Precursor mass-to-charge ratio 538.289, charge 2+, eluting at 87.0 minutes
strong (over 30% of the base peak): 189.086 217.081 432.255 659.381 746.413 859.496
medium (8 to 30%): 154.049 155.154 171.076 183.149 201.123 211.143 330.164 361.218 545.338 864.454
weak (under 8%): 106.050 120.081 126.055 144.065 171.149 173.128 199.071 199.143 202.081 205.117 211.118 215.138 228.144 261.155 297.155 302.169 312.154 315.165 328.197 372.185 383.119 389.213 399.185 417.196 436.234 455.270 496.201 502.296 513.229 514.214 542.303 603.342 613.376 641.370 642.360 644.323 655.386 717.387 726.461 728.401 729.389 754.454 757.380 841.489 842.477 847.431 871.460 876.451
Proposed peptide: SEISNIARVS (prob. 0.99)
PTMs: none
Chemical formula: C44H78N14O17
Calculated mass: 1074.5669 Da
Explained intensity: 79%
From protein: Calcium-activated chloride channel regulator 1 (CLCA1, A8K7I4)
Residues: 854-863
Protein's organism: Homo sapiens
Observed mass: 1074.563 Da
Residues whose order the peaks leave open: S1-E2
Assigned peaks:
- y1, 106.05
- internal-IS-CO, 173.13
- a2, 189.09
- b2-H2O, 199.07
- internal-IS, 201.12
- internal-SN, 202.08
- y2, 205.12
- b2, 217.08
- internal-AR, 228.14
- internal-ISN-H2O, 297.16
- a3, 302.17
- b3-H2O, 312.15
- internal-ISN, 315.17
- b3, 330.16
- y3, 361.22
- b4-H2O, 399.19
- b4, 417.20
- y4, 432.26
- b8++, 436.23
- internal-NIAR, 455.27
- b5-H2O, 513.23
- b5-NH3, 514.21
- y5, 545.34
- y6-H2O, 641.37
- y6-NH3, 642.36
- b6, 644.32
- y6, 659.38
- y7-H2O, 728.40
- y7-NH3, 729.39
- y7, 746.41
- y8-H2O, 841.49
- y8-NH3, 842.48
- y8, 859.50
- b8, 871.46

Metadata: The sample was taken from Homo sapiens. Sample conditions: material: colorectal tissue, microdissected cells (FFPE); clinical group: normal mucosa. The technique used to fragment the peptides was HCD.